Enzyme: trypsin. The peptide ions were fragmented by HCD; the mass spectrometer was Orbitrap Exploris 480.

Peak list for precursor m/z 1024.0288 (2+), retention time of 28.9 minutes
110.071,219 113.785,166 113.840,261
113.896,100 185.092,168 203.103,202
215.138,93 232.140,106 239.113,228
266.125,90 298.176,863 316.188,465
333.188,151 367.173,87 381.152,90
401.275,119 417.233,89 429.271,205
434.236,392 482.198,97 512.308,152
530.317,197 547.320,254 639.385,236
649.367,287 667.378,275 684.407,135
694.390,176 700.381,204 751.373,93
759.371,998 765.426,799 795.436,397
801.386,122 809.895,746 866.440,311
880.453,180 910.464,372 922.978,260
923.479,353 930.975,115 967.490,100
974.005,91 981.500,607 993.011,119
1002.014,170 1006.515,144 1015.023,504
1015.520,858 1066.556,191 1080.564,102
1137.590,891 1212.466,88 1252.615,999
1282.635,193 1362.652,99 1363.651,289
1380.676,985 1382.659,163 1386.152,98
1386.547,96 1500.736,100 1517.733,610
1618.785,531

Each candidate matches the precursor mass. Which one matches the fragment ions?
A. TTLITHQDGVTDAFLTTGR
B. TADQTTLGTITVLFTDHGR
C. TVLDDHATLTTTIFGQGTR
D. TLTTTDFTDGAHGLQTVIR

Final answer: A, TTLITHQDGVTDAFLTTGR. Matches among the b and y ions: 29 for A, 2 for B, 1 for C and 4 for D.

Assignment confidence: 0.99
Identified fragments: 110.071 immonium H, 185.092 b2-H2O+, 203.103 b2+, 215.138 int. TL, 232.140 y2+, 239.113 int. TH, 266.125 int. HQ, 298.176 b3-H2O+, 316.188 b3+, 333.188 y3+, 367.173 int. THQ, 381.152 int. HQD, 401.275 a4+, 429.271 b4+, 434.236 y4+, 482.198 int. THQD, 512.308 b5-H2O+, 530.317 b5+, 547.320 y5+, 639.385 a6+, 649.367 b6-H2O+, 667.378 b6+, 694.390 y6+, 759.371 y14++, 765.426 y7+, 795.436 b7+, 801.386 y15-NH3++, 809.895 y15++, 866.440 y16++, 880.453 y8+, 910.464 b8+, 922.978 y17++, 923.479 y17++ 13C, 967.490 b9+, 981.500 y9+, 1015.023 parent-H2O++, 1015.520 parent-NH3++, 1066.556 b10+, 1080.564 y10+, 1137.590 y11+, 1252.615 y12+, 1282.635 b12+, 1363.651 y13-NH3+, 1380.676 y13+, 1500.736 b14+, 1517.733 y14+, 1618.785 y15+